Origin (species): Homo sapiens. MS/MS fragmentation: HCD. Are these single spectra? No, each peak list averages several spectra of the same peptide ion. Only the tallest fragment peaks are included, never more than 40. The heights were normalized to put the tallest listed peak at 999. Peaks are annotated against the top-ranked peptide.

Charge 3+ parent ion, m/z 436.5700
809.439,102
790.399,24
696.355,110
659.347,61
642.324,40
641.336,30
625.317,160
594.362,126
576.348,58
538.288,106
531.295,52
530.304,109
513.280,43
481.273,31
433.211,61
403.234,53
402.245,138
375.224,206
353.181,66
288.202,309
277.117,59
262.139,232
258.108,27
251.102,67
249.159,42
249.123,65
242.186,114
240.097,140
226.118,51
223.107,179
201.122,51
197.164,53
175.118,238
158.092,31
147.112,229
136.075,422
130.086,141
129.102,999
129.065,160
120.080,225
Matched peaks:
147.112  y1
262.139  y2
375.224  y3
538.288  y4
625.317  y5
696.355  y6
809.439  y7
129.102  y1-H2O
130.086  y1-NH3
136.075  imm(Y)
ID: LNDRLASYLDK (99%)
Chemical formula: C57H94N16O19 | Intensity explained: 50%